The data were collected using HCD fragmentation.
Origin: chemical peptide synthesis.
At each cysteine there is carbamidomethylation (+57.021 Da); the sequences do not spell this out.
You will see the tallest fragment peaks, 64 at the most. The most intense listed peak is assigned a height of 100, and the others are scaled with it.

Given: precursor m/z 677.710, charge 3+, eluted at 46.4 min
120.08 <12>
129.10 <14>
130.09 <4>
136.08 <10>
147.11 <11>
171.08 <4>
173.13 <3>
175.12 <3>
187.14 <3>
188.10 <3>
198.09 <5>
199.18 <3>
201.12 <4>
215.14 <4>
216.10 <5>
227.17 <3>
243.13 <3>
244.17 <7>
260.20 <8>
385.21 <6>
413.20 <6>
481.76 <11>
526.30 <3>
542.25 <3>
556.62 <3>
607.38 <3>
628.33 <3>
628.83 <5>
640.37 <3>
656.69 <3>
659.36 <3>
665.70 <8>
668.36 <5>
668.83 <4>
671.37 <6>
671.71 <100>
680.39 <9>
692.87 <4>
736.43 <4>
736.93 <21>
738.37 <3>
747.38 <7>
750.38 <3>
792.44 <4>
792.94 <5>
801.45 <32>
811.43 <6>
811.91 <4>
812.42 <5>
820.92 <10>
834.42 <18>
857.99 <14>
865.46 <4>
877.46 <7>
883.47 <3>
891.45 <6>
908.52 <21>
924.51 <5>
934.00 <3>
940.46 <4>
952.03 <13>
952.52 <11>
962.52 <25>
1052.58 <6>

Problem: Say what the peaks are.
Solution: {"120.08": "F immonium", "129.10": "y1-H2O", "130.09": "y1-NH3", "147.11": "y1", "187.14": "y3^2", "188.10": "a2", "198.09": "b2-H2O", "199.18": "int. IL-CO", "215.14": "int. TL", "216.10": "b2", "227.17": "int. IL", "243.13": "int. LE", "260.20": "y2", "413.20": "b4-NH3", "481.76": "y8^2", "526.30": "b9-H2O^2", "542.25": "b5-NH3", "607.38": "y5", "671.71": "prec-H2O^3", "680.39": "y11^2", "736.43": "y6", "736.93": "y12^2", "747.38": "b13-H2O^2", "792.44": "y13-H2O^2", "792.94": "y13-NH3^2", "801.45": "y13^2", "811.43": "b7-NH3", "820.92": "b14-H2O^2", "857.99": "y14^2", "877.46": "b15-H2O^2", "908.52": "y15^2", "924.51": "b8-NH3", "934.00": "b16-H2O^2", "952.03": "y16^2", "962.52": "y8", "1052.58": "b9-NH3"}

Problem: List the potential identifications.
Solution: QSTLELRLQPEESFILK
Est. probability: 0.99
Competing matches: none close

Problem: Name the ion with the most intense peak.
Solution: The peak at m/z 671.71 belongs to prec-H2O^3, i.e. the whole peptide after loss of water.

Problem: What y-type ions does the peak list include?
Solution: y1, y2, y3, y5, y6, y8, y11, y12, y13, y14, y15 and y16.

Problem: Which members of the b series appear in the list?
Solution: b2.